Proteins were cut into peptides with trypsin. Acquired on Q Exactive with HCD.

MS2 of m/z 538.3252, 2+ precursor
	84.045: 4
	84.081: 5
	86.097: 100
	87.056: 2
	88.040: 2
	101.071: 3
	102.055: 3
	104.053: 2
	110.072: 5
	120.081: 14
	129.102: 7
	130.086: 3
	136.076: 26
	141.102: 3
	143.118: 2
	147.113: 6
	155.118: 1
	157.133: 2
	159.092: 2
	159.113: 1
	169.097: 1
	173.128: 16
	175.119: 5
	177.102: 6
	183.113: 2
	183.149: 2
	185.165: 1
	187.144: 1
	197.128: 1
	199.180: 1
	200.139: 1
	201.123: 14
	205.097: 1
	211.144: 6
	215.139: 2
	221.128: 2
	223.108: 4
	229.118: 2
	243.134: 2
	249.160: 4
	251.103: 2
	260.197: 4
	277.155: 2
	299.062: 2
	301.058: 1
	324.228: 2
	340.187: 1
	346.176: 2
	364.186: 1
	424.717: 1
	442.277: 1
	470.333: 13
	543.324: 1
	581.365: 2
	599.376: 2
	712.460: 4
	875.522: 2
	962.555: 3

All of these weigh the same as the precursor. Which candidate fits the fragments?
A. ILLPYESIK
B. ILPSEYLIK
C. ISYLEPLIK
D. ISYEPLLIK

Result: C, ISYLEPLIK.

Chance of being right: 99%
Fragment matches:
ion	m/z
imm L/I	86.097
imm Y	136.076
a2	173.128
b2	201.123
y4	470.333
y1-H2O	129.102
internal PL	211.144
y1	147.113
imm K-NH3	84.081
imm E-H2O	84.045
internal SY-CO	223.108
y2	260.197
internal YL-CO	249.160
y6	712.460
y1-NH3	130.086
y8	962.555
imm E	102.055
internal PLI	324.228
internal PL-CO	183.149
y7	875.522
y5	599.376
b2-H2O	183.113
b3-H2O	346.176
y5-H2O	581.365
internal SY	251.103
internal LE	243.134
internal YL	277.155
internal LE-CO	215.139
internal LEP	340.187
b3	364.186